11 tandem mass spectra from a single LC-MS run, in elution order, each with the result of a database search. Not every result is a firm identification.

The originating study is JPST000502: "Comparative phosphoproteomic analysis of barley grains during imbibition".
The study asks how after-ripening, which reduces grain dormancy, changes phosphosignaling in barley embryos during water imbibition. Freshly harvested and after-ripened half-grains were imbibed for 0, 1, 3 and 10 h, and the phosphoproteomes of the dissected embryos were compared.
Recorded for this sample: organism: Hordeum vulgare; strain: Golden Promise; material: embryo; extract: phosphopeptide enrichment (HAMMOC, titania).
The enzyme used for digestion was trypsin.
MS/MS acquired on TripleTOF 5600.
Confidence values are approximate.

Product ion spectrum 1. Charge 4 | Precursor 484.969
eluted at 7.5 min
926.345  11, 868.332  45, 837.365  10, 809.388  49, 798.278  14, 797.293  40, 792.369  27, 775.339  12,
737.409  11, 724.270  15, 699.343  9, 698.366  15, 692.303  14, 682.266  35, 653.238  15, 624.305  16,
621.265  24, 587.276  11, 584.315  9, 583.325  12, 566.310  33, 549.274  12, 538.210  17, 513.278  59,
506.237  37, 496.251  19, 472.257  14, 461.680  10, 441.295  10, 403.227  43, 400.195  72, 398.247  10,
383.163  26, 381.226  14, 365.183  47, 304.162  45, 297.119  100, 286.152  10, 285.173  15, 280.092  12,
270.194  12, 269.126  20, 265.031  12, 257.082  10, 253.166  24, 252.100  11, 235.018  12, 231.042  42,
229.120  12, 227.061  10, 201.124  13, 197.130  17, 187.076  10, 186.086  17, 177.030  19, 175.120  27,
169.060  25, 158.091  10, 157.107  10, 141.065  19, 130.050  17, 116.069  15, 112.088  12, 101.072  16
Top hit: not identified

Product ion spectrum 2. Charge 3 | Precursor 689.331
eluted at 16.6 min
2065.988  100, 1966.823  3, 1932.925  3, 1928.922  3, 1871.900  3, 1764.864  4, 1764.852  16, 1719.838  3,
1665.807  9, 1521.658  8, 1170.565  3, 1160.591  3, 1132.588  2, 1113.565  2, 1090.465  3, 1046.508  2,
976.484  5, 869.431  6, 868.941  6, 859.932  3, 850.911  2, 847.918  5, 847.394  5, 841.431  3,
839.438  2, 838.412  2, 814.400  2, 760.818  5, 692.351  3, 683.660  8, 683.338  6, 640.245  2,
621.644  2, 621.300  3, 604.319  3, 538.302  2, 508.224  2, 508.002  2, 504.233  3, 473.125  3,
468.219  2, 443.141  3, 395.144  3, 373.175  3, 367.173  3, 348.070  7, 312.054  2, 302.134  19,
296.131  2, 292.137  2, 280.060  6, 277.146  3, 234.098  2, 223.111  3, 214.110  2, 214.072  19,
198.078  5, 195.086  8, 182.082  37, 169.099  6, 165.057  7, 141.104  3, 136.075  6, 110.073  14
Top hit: HGTAHTGPHGHHRPAAAAPAD - high
Mods: none
Backbone bonds with an ion: 13 of 20
Peptide ends: one end was not made by the enzyme
Fragment annotation: 302.13 -> y3 +PAD, 373.18 -> y4 +A, 683.34 -> y8, 839.44 -> y9 +R, 976.48 -> y10 +H, 1113.57 -> y11 +H, 1170.57 -> y12 +G, 1871.90 -> y19, 1928.92 -> y20 +G, 195.09 -> b2 +HG, 296.13 -> b3 +T, 367.17 -> b4 +A, 504.23 -> b5 +H, 1764.85 -> b18, 1932.93 -> b20 +PA, 468.22 -> b10-H2O++, 838.41 -> b17-H2O++, 683.66 -> precursor-NH3+++, 2065.99 -> precursor, 110.07 -> imm H

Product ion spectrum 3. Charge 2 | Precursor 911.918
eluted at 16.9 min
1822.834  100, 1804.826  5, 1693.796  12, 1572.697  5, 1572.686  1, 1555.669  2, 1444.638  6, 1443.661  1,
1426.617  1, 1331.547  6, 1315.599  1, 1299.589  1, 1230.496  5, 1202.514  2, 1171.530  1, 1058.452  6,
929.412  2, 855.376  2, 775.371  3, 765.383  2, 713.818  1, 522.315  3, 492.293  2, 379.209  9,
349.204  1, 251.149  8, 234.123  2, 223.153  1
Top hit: LHQITGDQC(gsh)PHLR - fairly high
Mods: glutathionylation on C9
Backbone bonds with an ion: 7 of 12
Fragment annotation: 522.32 -> y4, 1058.45 -> y6 +QC(gsh), 1230.50 -> y8 +GD, 1331.55 -> y9 +T, 1444.64 -> y10 +I, 1572.69 -> y11 +Q, 855.38 -> y12++ +H, 251.15 -> b2 +LH, 379.21 -> b3 +Q, 492.29 -> b4 +I, 765.38 -> b7 +TGD, 1426.62 -> y10-H2O, 713.82 -> y10-H2O++, 1555.67 -> y11-NH3, 223.15 -> a2, 1822.83 -> precursor

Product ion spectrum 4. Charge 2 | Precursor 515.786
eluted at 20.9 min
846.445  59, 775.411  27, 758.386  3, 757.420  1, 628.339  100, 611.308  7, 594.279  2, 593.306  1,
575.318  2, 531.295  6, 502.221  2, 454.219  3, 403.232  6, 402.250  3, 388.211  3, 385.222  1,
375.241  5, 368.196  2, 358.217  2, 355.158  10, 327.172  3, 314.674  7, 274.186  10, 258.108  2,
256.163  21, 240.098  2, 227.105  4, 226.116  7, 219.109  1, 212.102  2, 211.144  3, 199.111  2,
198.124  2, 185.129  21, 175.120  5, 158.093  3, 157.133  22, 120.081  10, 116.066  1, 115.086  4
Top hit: ALAFPQQ(deam)VR - medium / ALAFPQ(deam)QVR - very low
The fragments leave the site open.
Fragment annotation for the leading candidate: 175.12 -> y1 +R, 274.19 -> y2 +V, 531.30 -> y4 +QQ(deam), 314.67 -> y5++ +P, 775.41 -> y6 +F, 388.21 -> y6++, 846.45 -> y7 +A, 185.13 -> b2 +AL, 256.16 -> b3 +A, 403.23 -> b4 +F, 628.34 -> b6 +PQ, 158.09 -> y1-NH3, 758.39 -> y6-NH3, 385.22 -> b4-H2O, 611.31 -> b6-NH3, 157.13 -> a2, 375.24 -> a4, 258.11 -> internal QQ(deam), 120.08 -> imm F

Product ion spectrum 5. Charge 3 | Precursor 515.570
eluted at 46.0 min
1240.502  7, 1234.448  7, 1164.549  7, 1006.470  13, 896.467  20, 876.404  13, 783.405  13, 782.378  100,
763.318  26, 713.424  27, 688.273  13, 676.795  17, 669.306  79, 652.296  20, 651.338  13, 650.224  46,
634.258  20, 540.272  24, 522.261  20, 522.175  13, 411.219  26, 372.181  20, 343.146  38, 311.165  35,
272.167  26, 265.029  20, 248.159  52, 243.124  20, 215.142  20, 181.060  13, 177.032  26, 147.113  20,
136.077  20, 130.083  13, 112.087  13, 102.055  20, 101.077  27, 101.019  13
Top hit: LC(gsh)QLLEEYTK - fairly high
Mods: glutathionylation on C2
Backbone bonds with an ion: 8 of 9
Fragment annotation: 147.11 -> y1 +K, 248.16 -> y2 +T, 411.22 -> y3 +Y, 540.27 -> y4 +E, 669.31 -> y5 +E, 782.38 -> y6 +L, 522.18 -> b2 +LC(gsh), 650.22 -> b3 +Q, 763.32 -> b4 +L, 876.40 -> b5 +L, 522.26 -> y4-H2O, 102.06 -> imm E, 136.08 -> imm Y

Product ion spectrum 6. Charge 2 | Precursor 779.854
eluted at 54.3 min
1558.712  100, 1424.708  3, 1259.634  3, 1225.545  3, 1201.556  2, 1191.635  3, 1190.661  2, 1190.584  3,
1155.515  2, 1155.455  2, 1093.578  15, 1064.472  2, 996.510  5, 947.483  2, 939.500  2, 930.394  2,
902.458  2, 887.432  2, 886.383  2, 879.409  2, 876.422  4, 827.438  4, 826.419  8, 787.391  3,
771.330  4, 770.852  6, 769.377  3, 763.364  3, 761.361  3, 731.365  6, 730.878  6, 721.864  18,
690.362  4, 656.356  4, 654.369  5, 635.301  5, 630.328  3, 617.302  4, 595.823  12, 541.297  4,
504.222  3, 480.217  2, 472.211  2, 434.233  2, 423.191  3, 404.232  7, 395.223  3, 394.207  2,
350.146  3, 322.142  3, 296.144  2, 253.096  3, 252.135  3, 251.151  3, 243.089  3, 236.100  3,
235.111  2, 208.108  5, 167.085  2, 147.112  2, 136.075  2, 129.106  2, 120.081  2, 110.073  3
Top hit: GGSS(ph)PPGIGDIHWAK - fairly high
Mods: phosphorylation on S4
Backbone bonds with an ion: 9 of 14
Fragment annotation: 147.11 -> y1 +K, 404.23 -> y3 +WA, 541.30 -> y4 +H, 654.37 -> y5 +I, 826.42 -> y7 +GD, 939.50 -> y8 +I, 996.51 -> y9 +G, 1093.58 -> y10 +P, 595.82 -> y11++ +P, 1259.63 -> y12-H3PO4, 630.33 -> y12-H3PO4++, 730.88 -> precursor-H3PO4++, 770.85 -> precursor-H2O++, 771.33 -> precursor-NH3++, 1558.71 -> precursor, 252.14 -> internal PPG, 110.07 -> imm H

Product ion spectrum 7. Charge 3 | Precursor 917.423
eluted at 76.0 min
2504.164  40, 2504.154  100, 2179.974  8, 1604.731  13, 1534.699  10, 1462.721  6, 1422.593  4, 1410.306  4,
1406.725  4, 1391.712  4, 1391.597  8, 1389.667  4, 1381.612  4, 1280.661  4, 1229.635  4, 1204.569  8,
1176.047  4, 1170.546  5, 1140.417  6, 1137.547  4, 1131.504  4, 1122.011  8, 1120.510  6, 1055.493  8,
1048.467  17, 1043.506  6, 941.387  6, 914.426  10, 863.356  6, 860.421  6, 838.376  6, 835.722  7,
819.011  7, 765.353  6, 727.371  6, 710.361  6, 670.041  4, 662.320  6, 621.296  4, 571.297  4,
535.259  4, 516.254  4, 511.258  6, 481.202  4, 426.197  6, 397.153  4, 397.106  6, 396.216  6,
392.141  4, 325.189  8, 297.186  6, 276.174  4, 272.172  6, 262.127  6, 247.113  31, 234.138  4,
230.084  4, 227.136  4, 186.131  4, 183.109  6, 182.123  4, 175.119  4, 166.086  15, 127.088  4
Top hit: VM(ox)PGGLADQAW(kyn)AAASANAWAERDEDK - very low
Fragment annotation: 662.32 -> y5, 1048.47 -> y8 +WAE, 1391.60 -> y12, 1604.73 -> y15 +AAA, 2179.97 -> y20, 2504.15 -> y24, 247.11 -> b2 +VM(ox), 571.30 -> b6, 325.19 -> internal PGGL

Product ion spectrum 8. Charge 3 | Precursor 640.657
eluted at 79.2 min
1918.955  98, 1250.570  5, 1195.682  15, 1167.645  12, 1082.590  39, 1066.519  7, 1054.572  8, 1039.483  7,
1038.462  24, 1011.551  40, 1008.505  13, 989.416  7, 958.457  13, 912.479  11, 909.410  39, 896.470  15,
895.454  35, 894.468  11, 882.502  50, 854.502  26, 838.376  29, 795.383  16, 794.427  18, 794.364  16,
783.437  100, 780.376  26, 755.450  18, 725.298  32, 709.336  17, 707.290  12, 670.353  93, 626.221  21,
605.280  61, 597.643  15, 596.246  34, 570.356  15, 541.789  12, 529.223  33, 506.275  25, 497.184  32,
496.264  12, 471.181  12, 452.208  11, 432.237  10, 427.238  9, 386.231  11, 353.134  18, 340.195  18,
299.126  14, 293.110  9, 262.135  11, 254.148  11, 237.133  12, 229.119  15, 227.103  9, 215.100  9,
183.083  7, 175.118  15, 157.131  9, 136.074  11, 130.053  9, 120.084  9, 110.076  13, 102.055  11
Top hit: SSLRPEIVEALVC(gsh)AK - fairly high
Mods: glutathionylation on C13
Backbone bonds with an ion: 7 of 14
Fragment annotation: 626.22 -> y3 +C(gsh)AK, 725.30 -> y4 +V, 838.38 -> y5 +L, 909.41 -> y6 +A, 1038.46 -> y7 +E, 670.35 -> b6, 783.44 -> b7 +I, 882.50 -> b8 +V, 1011.55 -> b9 +E, 506.28 -> b9++, 1082.59 -> b10 +A, 541.79 -> b10++, 1195.68 -> b11 +L, 707.29 -> y4-H2O, 427.24 -> b4-NH3, 102.06 -> imm E

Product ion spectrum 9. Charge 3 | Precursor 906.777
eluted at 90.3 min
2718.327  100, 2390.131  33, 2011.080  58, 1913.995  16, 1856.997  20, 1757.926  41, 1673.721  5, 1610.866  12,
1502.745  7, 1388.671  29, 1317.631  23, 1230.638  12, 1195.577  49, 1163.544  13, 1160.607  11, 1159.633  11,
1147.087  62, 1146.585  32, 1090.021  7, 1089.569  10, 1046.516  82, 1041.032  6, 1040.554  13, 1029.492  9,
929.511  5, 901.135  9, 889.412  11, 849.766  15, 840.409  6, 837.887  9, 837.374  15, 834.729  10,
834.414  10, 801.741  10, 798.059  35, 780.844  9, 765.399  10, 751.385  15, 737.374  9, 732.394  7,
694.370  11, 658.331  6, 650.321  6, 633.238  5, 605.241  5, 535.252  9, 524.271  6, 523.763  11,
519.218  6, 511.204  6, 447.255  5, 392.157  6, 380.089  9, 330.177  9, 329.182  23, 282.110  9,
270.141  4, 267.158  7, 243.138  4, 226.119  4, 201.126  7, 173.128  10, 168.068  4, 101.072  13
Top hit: SLQPDS(ph)PGVFFTNAAAAAPLGSAHRR - fairly high
Mods: phosphorylation on S6
Backbone bonds with an ion: 9 of 25
Peptide ends: one end was not made by the enzyme
Fragment annotation: 447.26 -> y8++, 732.39 -> y15++, 1610.87 -> y16 +F, 1757.93 -> y17 +F, 1857.00 -> y18 +V, 1914.00 -> y19 +G, 2011.08 -> y20 +P, 2390.13 -> y23 +PDS(ph), 1195.58 -> y23++, 201.13 -> b2 +SL, 329.18 -> b3 +Q, 1159.63 -> y12-H2O, 1160.61 -> y12-NH3, 1040.55 -> y21-H3PO4++, 1146.59 -> y23-H3PO4++, 173.13 -> a2, 2718.33 -> precursor, 380.09 -> internal PDS(ph), 101.07 -> imm Q, 1147.09 -> y23-H3PO4++ 13C

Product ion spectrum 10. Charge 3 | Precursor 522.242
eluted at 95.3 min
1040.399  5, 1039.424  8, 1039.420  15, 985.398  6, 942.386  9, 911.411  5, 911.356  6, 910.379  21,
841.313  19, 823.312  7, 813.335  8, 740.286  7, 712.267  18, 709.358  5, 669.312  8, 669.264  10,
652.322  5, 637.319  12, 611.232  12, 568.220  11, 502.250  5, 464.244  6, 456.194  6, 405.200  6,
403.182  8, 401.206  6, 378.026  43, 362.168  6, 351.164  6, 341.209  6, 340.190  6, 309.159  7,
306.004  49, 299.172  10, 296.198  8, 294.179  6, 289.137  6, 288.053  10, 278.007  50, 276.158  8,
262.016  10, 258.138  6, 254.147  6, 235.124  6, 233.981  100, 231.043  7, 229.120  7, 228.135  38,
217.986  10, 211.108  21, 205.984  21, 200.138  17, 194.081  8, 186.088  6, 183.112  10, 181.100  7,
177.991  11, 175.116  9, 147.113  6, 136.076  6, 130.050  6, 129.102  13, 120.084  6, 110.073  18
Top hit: LNIANPTTGC(gsh)QK - very low
Fragment annotation: 147.11 -> y1 +K, 841.31 -> y5, 1039.42 -> y7 +PT, 228.14 -> b2 +LN, 129.10 -> y1-H2O, 823.31 -> y5-H2O, 568.22 -> y8-H2O++, 211.11 -> b2-NH3, 200.14 -> a2

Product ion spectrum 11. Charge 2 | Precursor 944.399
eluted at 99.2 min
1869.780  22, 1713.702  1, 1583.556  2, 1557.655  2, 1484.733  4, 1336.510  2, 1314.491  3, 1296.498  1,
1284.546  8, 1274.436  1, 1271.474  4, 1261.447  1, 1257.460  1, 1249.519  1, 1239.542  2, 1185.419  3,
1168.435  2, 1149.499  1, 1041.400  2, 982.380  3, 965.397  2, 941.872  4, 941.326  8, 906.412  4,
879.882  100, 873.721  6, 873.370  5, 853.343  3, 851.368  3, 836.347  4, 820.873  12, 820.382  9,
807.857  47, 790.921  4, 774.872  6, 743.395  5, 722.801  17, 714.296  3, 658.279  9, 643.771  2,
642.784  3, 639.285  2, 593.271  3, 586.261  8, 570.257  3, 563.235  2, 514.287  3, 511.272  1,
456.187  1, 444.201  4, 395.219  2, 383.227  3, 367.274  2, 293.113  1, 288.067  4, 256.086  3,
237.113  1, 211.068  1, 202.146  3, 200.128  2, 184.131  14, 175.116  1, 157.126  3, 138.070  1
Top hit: ALSGDLGYEENC(gsh)RR - low
Fragment annotation: 175.12 -> y1 +R, 853.34 -> y4 +NC(gsh)R, 982.38 -> y5 +E, 722.80 -> y9++, 444.20 -> b5, 906.41 -> b9, 1149.50 -> b11 +EN, 1713.70 -> b13 +C(gsh)R, 1257.46 -> y7-NH3, 1314.49 -> y8-NH3, 714.30 -> y9-NH3++